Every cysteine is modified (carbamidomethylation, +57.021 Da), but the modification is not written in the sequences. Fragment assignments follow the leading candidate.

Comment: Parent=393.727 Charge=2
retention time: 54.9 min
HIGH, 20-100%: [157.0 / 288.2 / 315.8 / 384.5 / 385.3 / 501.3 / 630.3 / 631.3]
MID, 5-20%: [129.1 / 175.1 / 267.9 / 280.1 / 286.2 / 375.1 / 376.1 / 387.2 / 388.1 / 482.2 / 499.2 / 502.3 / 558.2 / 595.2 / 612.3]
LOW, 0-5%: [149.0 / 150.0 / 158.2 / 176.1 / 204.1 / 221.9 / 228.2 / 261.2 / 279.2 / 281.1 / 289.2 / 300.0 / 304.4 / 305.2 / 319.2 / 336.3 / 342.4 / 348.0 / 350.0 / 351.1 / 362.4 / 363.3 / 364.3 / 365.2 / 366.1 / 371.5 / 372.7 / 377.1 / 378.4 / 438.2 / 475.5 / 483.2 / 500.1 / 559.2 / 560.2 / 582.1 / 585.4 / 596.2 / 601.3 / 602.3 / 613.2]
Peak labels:
a2	129.1
b2	157.0
y1	175.1
b3-H2O	267.9
b3	286.2
y2	288.2
y5^2	315.8
parent-H2O^2	384.5
y3	387.2
b5-NH3	482.2
b5-NH3 iso1	483.2
b5	499.2
b5 iso1	500.1
y4	501.3
y4 iso1	502.3
b6-NH3	595.2
b6-NH3 iso1	596.2
b6	612.3
y5	630.3
y5 iso1	631.3
Hits:
1. GVENVIR [confident]
PTMs: none; Elemental formula: C33H59N11O11; Calculated mass: 785.4396 Da; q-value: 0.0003; Measured neutral mass: 785.439 Da; Residues the ladder does not order: G1-V2

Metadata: Enzyme used for proteolysis: trypsin. These are CID spectra acquired on LTQ Orbitrap Velos. Fragment m/z values are accurate only to about 0.5.